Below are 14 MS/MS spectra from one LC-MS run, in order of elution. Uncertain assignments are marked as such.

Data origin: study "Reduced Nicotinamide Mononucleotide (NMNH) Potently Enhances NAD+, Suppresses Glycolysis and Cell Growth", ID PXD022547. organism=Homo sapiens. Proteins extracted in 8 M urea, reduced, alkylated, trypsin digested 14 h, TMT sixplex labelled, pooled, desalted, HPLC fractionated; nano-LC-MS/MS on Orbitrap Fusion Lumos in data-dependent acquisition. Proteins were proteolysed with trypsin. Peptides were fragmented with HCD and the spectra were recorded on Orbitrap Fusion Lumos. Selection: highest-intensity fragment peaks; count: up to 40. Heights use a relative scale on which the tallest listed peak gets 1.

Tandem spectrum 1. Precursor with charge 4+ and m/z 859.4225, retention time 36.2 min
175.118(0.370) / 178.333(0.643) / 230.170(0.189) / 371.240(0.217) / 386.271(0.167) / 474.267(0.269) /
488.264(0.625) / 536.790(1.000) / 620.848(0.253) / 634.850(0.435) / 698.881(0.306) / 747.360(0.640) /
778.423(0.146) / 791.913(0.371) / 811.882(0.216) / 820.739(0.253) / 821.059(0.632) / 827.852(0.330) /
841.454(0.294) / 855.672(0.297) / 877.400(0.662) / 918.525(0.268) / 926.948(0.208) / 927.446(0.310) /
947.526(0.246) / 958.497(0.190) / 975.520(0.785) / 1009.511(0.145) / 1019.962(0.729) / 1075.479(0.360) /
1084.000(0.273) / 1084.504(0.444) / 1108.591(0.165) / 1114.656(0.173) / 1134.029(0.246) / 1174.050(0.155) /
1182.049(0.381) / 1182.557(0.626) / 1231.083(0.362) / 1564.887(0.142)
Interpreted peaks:
ion	m/z
y1+ +R	175.118
y3+ +PV	371.240
y7+	841.454
y15++	747.360
y16++ +E	811.882
y17++ +M	877.400
y18++ +V	926.948
y20++ +GE	1019.962
y21++ +Q	1084.000
y23++ +PV	1182.049
y24+++ +P	820.739
b1+ +[+229.1629]-R	386.271
b6+	975.520
b6++	488.264
b7++ +P	536.790
b9++ +PV	634.850
b10++ +Q	698.881
b12++ +GE	791.913
y10-NH3+	1009.511
y21-NH3++	1075.479
b6-NH3+	958.497
a6+	947.526
tag ion	230.170
y18++ isotope	927.446
y21++ isotope	1084.504
y23++ isotope	1182.557
Peptide matches:
1. [+229.1629]-RPQYSNPPVQGEVMEGAD[-18.0106]NQGAGEQGRPVR | 30%
2. [+229.1629]-RPQYSNPPVQGEVMEGADNQGAGE[-18.0106]QGRPVR | 5%

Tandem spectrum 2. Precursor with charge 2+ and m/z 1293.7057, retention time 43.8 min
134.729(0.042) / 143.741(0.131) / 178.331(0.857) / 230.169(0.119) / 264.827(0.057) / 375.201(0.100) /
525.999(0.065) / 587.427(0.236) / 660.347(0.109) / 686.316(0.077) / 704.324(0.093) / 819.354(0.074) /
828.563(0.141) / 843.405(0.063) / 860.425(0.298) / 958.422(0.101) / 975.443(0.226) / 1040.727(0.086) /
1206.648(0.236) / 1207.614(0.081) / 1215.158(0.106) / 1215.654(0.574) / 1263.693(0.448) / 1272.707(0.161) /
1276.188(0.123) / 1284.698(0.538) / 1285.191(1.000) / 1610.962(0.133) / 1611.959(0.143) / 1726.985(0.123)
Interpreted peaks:
ion	m/z
y3+ +AER	375.201
y5+ +ER	660.347
y7+ +AE	860.425
y8+ +D	975.443
b1+ +[+229.1629]-K[+229.1629]	587.427
b3+ +IQ	828.563
b5+ +VL	1040.727
b10+	1610.962
y7-NH3+	843.405
y8-NH3+	958.422
prec-NH3++	1284.698
tag ion	230.169
prec-NH3++ isotope	1285.191
b10+ isotope	1611.959
Peptide matches:
1. [+229.1629]-K[+229.1629]IQVLQQQADDAEERAER selected as M+1 | 80%

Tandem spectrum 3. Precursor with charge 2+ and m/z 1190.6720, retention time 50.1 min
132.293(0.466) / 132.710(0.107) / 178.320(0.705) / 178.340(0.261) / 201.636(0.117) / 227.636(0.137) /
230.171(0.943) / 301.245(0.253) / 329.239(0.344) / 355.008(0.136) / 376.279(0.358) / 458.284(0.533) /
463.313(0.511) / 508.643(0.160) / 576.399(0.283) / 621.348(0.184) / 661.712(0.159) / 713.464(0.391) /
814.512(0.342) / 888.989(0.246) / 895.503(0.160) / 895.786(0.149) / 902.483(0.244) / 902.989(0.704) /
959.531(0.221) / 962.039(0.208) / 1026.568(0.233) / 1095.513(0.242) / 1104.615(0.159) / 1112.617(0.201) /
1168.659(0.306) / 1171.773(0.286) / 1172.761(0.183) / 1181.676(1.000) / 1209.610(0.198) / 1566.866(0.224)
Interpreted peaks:
ion	m/z
y1+ +K[+229.1629]	376.279
y2+ +S	463.313
y3+ +I	576.399
y4+ +H	713.464
y5+ +T	814.512
y6+ +K[+229.1629]	1171.773
b1+ +[+229.1629]-V	329.239
b2+ +E	458.284
b3+ +Y	621.348
b7+	1095.513
b11++	902.483
a1+	301.245
prec-NH3++	1181.676
tag ion	230.171
b11++ isotope	902.989
Peptide matches:
1. [+229.1629]-VEYSEEELK[+229.1629]THISK[+229.1629] selected as M+1 | 99%
Mods: a TMT 6/10/11-plex tag on the N-terminus, a TMT 6/10/11-plex tag on K9 and a TMT 6/10/11-plex tag on K14

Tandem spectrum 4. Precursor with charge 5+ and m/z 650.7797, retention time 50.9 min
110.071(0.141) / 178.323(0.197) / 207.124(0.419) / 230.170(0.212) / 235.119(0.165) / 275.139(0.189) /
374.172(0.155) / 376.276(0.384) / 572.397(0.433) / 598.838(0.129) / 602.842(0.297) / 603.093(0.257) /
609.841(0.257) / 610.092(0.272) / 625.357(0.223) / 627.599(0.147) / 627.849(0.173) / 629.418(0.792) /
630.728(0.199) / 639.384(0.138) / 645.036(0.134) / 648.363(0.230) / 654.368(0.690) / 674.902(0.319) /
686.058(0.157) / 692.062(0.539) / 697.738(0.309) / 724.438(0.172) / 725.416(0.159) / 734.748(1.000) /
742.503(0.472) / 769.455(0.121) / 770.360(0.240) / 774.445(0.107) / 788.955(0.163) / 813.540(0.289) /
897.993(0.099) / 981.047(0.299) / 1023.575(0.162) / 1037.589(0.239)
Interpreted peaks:
ion	m/z
y1+ +K[+229.1629]	376.276
y3+ +PV	572.397
y4+ +G	629.418
y5+ +L	742.503
y6+ +A	813.540
b12+++	625.357
b13++ +S	981.047
b13+++	654.368
b14++ +L	1037.589
b14+++	692.062
b15+++ +Q	734.748
internal-PH-CO	207.124
internal-PH	235.119
immonium H	110.071
tag ion	230.170
Peptide matches:
1. [+229.1629]-SK[+229.1629]EVINRPFTNESLQPHALGPVK[+229.1629] selected as M+1 | 90%
Mods: a TMT 6/10/11-plex tag on the N-terminus, a TMT 6/10/11-plex tag on K2 and a TMT 6/10/11-plex tag on K23

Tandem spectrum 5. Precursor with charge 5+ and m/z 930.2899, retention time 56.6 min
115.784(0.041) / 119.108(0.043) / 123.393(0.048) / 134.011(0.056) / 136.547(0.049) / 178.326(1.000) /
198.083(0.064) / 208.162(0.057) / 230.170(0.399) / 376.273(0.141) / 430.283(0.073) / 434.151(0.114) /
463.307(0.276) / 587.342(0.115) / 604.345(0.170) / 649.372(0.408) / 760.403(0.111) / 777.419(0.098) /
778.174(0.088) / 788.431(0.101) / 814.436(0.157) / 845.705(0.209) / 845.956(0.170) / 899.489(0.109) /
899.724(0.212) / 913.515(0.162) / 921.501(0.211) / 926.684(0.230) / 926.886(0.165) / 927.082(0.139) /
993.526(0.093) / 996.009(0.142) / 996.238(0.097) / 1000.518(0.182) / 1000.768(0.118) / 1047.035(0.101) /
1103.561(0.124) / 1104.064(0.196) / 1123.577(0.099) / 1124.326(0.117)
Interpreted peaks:
ion	m/z
y1+ +K[+229.1629]	376.273
y2+ +S	463.307
y4+ +GE	649.372
y5+ +Q	777.419
b2+ +[+229.1629]-SI	430.283
b4+ +SS	604.345
b6+ +PS	788.431
b17++	1103.561
y5-NH3+	760.403
tag ion	230.170
b17++ isotope	1104.064
Peptide matches:
1. [+229.1629]-SISSPSVSSETMDK[+229.1629]PVDLSTRK[+229.1629]EIDTDSTSQGESK[+229.1629] selected as M+2 | 60%

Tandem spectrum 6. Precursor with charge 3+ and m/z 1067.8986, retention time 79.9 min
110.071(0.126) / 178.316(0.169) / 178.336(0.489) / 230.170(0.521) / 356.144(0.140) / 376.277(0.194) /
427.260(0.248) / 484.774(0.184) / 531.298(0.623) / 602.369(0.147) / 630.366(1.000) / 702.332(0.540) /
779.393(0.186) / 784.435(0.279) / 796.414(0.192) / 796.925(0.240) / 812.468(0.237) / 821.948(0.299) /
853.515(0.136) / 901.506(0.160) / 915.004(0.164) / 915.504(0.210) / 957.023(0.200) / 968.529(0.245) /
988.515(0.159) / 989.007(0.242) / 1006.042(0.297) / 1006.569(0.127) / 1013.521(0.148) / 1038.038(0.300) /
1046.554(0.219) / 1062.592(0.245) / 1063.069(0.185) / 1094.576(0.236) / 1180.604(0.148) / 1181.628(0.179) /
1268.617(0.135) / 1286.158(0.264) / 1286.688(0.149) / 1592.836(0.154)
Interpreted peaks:
ion	m/z
y5+	853.515
y5++	427.260
y6+ +D	968.529
y6++	484.774
y8+ +PD	1180.604
y12+	1592.836
y12++	796.925
y22++	1286.158
b3+ +[+229.1629]-ETA	531.298
b4+ +V	630.366
b6+ +PG	784.435
a4+	602.369
tag ion	230.170
Peptide matches:
1. [+229.1629]-ETAVPGPLGIEDISPN[+0.9840]LSPDDK[+229.1629]SFSR selected as M+1 | 65%
2. [+229.1629]-ETAVPGPLGIEDISPNLSPDDK[+229.1629]SFSR selected as M+2 | 25%

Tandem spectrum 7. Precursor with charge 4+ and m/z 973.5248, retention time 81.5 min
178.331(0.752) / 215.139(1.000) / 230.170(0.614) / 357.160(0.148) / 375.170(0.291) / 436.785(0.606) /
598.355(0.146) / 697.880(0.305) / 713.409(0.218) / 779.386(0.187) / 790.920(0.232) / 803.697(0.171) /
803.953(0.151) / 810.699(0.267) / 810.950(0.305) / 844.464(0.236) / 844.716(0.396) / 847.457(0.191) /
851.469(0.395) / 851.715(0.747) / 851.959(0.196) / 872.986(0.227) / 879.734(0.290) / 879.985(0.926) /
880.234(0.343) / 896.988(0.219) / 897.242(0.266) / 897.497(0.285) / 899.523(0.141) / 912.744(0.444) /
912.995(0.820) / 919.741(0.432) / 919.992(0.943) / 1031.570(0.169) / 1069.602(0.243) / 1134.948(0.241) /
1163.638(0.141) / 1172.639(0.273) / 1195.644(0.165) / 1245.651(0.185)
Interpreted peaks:
ion	m/z
y2+ +PV	215.139
y3+ +C[+57.0215]	375.170
b4++	436.785
b9++	697.880
b10++ +W	790.920
b11++ +I	847.457
b13++ +SK[+229.1629]	1069.602
b13+++	713.409
b19+++	1031.570
b21+++ +FY	1134.948
b22+++ +L	1172.639
y3-H2O+	357.160
tag ion	230.170
Peptide matches:
1. [+229.1629]-GLK[+229.1629]DMGYGNWISK[+229.1629]PQEEK[+229.1629]NFYLC[+57.0215]PV selected as M+1 | 90%
Mods: a TMT 6/10/11-plex tag on the N-terminus, a TMT 6/10/11-plex tag on K3, a TMT 6/10/11-plex tag on K13, a TMT 6/10/11-plex tag on K18 and carbamidomethylation on C23

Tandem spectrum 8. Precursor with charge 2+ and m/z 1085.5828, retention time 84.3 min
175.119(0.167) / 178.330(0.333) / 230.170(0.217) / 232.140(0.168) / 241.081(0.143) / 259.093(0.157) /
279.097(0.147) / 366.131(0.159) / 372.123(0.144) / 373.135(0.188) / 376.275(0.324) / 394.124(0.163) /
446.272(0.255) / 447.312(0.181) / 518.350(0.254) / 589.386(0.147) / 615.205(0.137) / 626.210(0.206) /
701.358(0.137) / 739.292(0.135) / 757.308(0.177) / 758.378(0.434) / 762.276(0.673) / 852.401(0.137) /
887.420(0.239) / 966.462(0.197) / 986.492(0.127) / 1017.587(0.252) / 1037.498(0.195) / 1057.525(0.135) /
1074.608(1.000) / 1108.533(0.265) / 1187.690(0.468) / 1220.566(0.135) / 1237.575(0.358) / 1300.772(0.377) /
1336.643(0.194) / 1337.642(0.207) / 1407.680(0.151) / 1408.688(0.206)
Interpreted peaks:
ion	m/z
y1+ +K[+229.1629]	376.275
y2+ +A	447.312
y3+ +A	518.350
y4+ +A	589.386
y10+	1017.587
y11+ +G	1074.608
y12+ +I	1187.690
y13+ +I	1300.772
b3+ +SYD	366.131
b6+ +YDL	757.308
b5-H2O+	626.210
b6-H2O+	739.292
b13-H2O+	1336.643
internal-DYD	394.124
tag ion	230.170
b13-H2O+ isotope	1337.642
Peptide matches:
1. SYDYDLIIIGGGSGGLAAAK[+229.1629] | 99%
Mods: a TMT 6/10/11-plex tag on K20 | Precursor error: -0.5 ppm

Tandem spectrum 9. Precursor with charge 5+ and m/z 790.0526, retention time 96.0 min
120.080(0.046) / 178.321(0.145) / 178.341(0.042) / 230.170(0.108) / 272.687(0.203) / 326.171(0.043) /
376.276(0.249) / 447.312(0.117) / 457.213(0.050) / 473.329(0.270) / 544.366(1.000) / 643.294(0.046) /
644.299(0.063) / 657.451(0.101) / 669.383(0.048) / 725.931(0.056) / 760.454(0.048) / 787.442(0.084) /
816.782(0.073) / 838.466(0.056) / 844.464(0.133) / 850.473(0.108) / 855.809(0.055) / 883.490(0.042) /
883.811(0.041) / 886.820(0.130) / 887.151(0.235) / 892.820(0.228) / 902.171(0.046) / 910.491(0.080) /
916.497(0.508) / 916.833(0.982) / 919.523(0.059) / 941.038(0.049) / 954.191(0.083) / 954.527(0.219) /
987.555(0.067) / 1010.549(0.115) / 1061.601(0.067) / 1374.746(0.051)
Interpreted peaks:
ion	m/z
y1+ +K[+229.1629]	376.276
y2+ +A	447.312
y3+ +P	544.366
y3++	272.687
y4+ +L	657.451
b7++	669.383
b8++ +L	725.931
b14++	1061.601
b16+++ +HT	787.442
b19+++ +STQ	892.820
b20+++ +A	916.497
b21+++ +L	954.191
immonium F	120.080
tag ion	230.170
b20+++ isotope	916.833
b21+++ isotope	954.527
Peptide matches:
1. [+229.1629]-FFQK[+229.1629]EQALSTLQLEHTSTQALVSELLPAK[+229.1629] selected as M+1 | 90%
Mods: a TMT 6/10/11-plex tag on the N-terminus, a TMT 6/10/11-plex tag on K4 and a TMT 6/10/11-plex tag on K29

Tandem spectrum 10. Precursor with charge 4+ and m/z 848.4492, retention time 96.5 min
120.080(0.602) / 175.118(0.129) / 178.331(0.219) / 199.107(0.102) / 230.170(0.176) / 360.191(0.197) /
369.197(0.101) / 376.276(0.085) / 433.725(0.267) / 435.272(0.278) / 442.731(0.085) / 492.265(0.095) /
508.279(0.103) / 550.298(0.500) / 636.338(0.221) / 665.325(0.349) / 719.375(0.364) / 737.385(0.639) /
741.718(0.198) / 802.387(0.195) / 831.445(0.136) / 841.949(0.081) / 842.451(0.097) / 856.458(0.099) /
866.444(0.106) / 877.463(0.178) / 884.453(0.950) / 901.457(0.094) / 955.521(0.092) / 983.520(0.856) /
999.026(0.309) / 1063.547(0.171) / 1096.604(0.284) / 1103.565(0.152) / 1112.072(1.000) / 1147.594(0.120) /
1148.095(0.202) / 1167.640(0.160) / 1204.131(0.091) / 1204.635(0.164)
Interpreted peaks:
ion	m/z
y1+ +R	175.118
y3+ +IF	435.272
y4+ +D	550.298
y5+ +N[+0.9840]	665.325
y6+ +H	802.387
y7+ +V	901.457
y11++	841.949
y12++ +A	877.463
y15++ +GSV	999.026
y16++ +E	1063.547
y17++ +P	1112.072
y17+++	741.718
y18++ +A	1147.594
y19++ +L	1204.131
b2+ +[+229.1629]-FM	508.279
b3+ +Q	636.338
b4+ +T	737.385
b5+ +F	884.453
b6+ +V	983.520
b7+ +L	1096.604
b8+ +A	1167.640
y17-NH3++	1103.565
b4-H2O+	719.375
b5-H2O+	866.444
a5+	856.458
a6+	955.521
immonium F	120.080
tag ion	230.170
y11++ isotope	842.451
y18++ isotope	1148.095
y19++ isotope	1204.635
Peptide matches:
1. [+229.1629]-FMQTFVLAPEGSVANK[+229.1629]FYVHN[+0.9840]DIFR selected as M+1 | 90%
Mods: a TMT 6/10/11-plex tag on the N-terminus, a TMT 6/10/11-plex tag on K16 and deamidation on N21

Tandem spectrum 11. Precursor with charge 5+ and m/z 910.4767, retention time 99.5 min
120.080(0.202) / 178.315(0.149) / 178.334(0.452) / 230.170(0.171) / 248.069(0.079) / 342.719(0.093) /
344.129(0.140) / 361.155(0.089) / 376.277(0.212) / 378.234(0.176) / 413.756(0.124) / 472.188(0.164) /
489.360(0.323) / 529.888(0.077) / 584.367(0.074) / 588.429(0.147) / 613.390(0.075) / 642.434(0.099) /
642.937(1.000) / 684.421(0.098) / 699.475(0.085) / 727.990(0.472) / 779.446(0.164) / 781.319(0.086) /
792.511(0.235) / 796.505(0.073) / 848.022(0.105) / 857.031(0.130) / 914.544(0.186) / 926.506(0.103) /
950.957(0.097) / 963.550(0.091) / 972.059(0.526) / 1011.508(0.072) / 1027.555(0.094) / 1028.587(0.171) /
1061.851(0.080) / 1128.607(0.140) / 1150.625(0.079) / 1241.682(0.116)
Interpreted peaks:
ion	m/z
y1+ +K[+229.1629]	376.277
y2+ +I	489.360
y3+ +V	588.429
y5++ +K[+229.1629]L	529.888
y7++ +PE	642.937
y8++ +L	699.475
y9++ +G	727.990
y10++ +E	792.511
y11++ +E	857.031
y12++ +D	914.544
y13++ +D	972.059
b2+ +C[+57.0215]S	248.069
b7+	781.319
b18++	1011.508
y11-H2O++	848.022
y13-NH3++	963.550
internal-PMD	344.129
internal-PMDQ	472.188
immonium F	120.080
tag ion	230.170
Peptide matches:
1. C[+57.0215]SEGSFLLTTFPRPVTVEPMDQLDDEEGLPEK[+229.1629]LVIK[+229.1629] | 90%
Mods: carbamidomethylation on C1, a TMT 6/10/11-plex tag on K32 and a TMT 6/10/11-plex tag on K36 | Precursor error: -2.5 ppm

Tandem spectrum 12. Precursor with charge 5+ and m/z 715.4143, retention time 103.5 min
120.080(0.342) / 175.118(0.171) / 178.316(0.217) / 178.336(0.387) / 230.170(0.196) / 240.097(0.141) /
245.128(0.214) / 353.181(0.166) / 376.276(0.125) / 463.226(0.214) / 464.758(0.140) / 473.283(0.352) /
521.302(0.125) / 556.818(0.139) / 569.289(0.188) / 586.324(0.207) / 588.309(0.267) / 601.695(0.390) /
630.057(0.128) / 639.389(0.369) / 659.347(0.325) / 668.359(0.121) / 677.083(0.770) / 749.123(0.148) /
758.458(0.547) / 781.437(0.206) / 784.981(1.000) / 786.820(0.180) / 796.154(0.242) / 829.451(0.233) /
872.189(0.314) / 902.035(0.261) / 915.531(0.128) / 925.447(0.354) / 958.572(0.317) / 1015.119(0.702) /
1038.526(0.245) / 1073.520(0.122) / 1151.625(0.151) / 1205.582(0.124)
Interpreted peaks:
ion	m/z
y1+ +R	175.118
y4+ +VQA	473.283
y5+ +D	588.309
y6+ +A	659.347
y8+ +IG	829.451
y10+ +DE	1073.520
b3+ +[+229.1629]-HSD	569.289
b4+ +V	668.359
b5+ +L	781.437
b6++ +F	464.758
b7++ +L	521.302
b8++ +A	556.818
b10++ +VK[+229.1629]	784.981
b12++ +PH	902.035
b12+++	601.695
b13++ +I	958.572
b13+++	639.389
b14++ +I	1015.119
b14+++	677.083
b16+++ +PF	758.458
b17+++ +I	796.154
b19+++ +LD	872.189
internal-PF	245.128
internal-PFILD	586.324
immonium F	120.080
tag ion	230.170
Peptide matches:
1. [+229.1629]-HSDVLFLAVK[+229.1629]PHIIPFILDEIGADVQAR selected as M+1 | 99%
Mods: a TMT 6/10/11-plex tag on the N-terminus and a TMT 6/10/11-plex tag on K10

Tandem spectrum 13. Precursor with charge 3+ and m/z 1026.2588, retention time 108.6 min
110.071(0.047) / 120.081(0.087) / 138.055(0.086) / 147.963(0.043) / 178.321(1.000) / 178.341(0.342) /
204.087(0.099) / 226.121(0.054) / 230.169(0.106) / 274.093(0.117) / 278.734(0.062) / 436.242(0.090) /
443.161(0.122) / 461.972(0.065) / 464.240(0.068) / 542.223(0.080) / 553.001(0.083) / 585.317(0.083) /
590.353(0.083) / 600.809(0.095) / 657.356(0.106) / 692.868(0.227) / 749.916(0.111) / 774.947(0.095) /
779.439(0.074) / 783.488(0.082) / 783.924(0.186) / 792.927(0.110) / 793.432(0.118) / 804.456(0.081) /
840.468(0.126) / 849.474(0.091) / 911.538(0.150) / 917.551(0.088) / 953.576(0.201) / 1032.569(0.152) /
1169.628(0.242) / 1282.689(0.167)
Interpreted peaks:
ion	m/z
y7+	783.488
y9+ +GI	953.576
b6++	436.242
b9++ +EAE	600.809
b10++ +L	657.356
b11++ +A	692.868
b13++ +LS	792.927
b14++ +L	849.474
b13-H2O++	783.924
b14-H2O++	840.468
tag ion	230.169
b13++ isotope	793.432
Peptide matches:
1. [+229.1629]-LARGEDEAELALSLLAQLGITPLPLSR selected as M+1 | 90%
Mods: a TMT 6/10/11-plex tag on the N-terminus

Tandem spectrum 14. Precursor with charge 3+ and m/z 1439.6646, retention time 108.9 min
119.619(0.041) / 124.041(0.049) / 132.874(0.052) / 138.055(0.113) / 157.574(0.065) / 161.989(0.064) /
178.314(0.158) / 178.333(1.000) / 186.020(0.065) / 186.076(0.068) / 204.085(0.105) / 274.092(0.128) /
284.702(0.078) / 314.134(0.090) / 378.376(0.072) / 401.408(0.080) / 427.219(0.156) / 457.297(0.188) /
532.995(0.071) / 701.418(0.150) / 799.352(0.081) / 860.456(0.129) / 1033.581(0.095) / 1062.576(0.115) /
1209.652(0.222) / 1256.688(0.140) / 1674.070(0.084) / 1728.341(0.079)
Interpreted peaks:
ion	m/z
y9+	860.456
b2+ +[+229.1629]-NL	457.297
b4+ +PF	701.418
b7+ +PTY	1062.576
b8+ +F	1209.652
Peptide matches:
1. [+229.1629]-NLPFPTYFPDGDEEELPEDLYDENVC[+57.0215]QPGAPSITFA selected as M+1 | 60%